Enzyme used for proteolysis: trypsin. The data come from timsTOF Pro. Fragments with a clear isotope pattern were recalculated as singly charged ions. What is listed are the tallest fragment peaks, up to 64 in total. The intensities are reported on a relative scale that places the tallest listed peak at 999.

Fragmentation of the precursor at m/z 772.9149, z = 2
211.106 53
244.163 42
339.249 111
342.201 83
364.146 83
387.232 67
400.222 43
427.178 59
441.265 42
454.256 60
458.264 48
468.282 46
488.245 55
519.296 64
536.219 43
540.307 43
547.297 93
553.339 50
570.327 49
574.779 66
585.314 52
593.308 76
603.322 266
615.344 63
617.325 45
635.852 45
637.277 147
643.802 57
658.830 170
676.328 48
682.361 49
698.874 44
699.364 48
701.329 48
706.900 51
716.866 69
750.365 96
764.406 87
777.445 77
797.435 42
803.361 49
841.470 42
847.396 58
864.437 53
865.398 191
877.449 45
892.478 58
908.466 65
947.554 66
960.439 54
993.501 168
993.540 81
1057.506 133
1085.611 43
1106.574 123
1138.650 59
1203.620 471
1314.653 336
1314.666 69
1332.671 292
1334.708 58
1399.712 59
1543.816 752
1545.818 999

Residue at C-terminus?
K (lysine).

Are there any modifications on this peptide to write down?
No, none.

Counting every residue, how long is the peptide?
13 residues long.

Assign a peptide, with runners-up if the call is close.
IVEPLKDIETMEK
Confidence: 0.99

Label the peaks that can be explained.
342.201 is b3; 468.282 is internal-EPLK; 488.245 is y8-18^2+; 519.296 is b9^2+; 593.308 is y10-18^2+; 637.277 is y5; 750.365 is y6; 764.406 is parent-17^2+; 777.445 is b7-18; 847.396 is y7-18; 865.398 is y7; 993.501 is y8; 1106.574 is y9; 1138.650 is b10; 1203.620 is y10; 1314.666 is y11-18; 1332.671 is y11

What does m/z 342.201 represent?
What appears at m/z 342.201 is b3, namely the first 3 residues (IVE), charge 1+.

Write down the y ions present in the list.
y5, y6, y7, y8, y9, y10 and y11.

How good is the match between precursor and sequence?
Computed m/z 772.9156, giving -1.0 ppm error.

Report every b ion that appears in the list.
b3, b9 and b10.